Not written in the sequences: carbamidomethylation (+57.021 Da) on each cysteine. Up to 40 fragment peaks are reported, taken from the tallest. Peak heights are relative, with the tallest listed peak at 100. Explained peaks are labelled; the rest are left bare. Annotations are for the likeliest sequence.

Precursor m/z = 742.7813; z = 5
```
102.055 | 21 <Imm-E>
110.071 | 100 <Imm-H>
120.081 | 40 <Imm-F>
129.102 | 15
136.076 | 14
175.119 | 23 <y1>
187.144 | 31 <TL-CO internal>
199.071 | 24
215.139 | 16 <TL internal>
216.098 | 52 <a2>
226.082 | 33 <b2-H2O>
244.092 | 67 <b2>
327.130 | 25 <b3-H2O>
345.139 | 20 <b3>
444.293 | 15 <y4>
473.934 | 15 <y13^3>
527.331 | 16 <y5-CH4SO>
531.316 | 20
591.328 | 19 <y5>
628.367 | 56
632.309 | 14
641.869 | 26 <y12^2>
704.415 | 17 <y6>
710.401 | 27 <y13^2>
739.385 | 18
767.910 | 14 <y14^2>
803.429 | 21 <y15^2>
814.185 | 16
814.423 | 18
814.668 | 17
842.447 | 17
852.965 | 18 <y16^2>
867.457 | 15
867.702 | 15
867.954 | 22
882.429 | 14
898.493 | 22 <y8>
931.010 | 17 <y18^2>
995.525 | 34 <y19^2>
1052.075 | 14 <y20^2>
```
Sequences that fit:
#1 NETLDATHLAEFHQIEGVVADHGLTLGHLM[Oxidation]GVLR 0.90
Molecular formula: C162H257N47O51S
Precursor error: +0.5 ppm
Intensity explained: 70%
Bond coverage: 15 of 33
From protein: Phenylalanine--tRNA ligase alpha subunit (FARSA, Q9Y285)
Protein positions: 359-392
Protein's organism: Homo sapiens
Observed mass: 3708.870 Da

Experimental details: Species: Homo sapiens. The digest was prepared with trypsin. Acquired on Q Exactive Plus with HCD.